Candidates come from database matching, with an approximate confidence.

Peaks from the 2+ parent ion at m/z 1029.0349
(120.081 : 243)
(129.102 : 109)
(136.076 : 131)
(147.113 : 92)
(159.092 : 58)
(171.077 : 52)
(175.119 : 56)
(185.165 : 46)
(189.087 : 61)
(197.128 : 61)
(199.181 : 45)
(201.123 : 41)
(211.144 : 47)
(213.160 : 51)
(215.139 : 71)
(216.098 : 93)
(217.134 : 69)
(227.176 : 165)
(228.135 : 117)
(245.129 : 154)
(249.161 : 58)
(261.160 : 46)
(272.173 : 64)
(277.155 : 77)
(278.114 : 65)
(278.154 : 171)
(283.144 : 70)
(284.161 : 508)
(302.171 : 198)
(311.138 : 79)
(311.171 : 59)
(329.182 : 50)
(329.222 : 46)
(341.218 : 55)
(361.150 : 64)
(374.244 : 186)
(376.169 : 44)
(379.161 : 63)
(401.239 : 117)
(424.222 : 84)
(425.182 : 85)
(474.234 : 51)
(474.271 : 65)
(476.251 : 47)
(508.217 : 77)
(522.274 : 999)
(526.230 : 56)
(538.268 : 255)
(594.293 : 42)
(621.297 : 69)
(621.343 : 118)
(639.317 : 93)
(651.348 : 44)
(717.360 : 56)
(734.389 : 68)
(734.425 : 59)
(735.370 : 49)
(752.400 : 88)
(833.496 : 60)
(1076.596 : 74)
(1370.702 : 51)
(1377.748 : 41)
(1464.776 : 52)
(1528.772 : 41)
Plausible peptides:
#1 STIVQSAFM[+15.9949]GWVIVPFMK	99%
PTMs: oxidation on M9; Chemical formula: C97H149N21O24S2; Calculated mass: 2056.0526 Da; Mass error: +1.3 ppm; Matched intensity: 59%; Bond coverage: 12 of 17; Observed mass: 2056.055 Da; Order not fixed by the main ion series: S1-T2, S6-A7, F8-M9, G10-W11, P15-F16
Explained peaks: 120.081 [imm(F)]; 129.102 [y_1-H2O]; 147.113 [y_1]; 159.092 [imm(W)]; 171.077 [b_2-H2O]; 185.165 [internal-IV-CO]; 189.087 [b_2]; 197.128 [internal-VP]; 213.160 [internal-IV]; 215.139 [internal-TI]; 216.098 [internal-QS]; 217.134 [internal-PF-CO]; 228.135 [internal-VQ]; 245.129 [internal-PF]; 278.154 [y_2]; 284.161 [b_3-H2O]; 302.171 [b_3]; 341.218 [internal-IVQ]; 376.169 [internal-PFM]; 401.239 [b_4]; 522.274 [y_4]; 621.343 [y_5]; 734.425 [y_6]; 833.496 [y_7]; 1076.596 [y_9]; 1370.702 [y_11]; 1377.748 [y_12-CH4SO]; 1464.776 [y_13-CH4SO]; 1528.772 [y_13]

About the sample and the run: Digested with trypsin. Peptides were fragmented with HCD and the spectra were recorded on Orbitrap Exploris 480.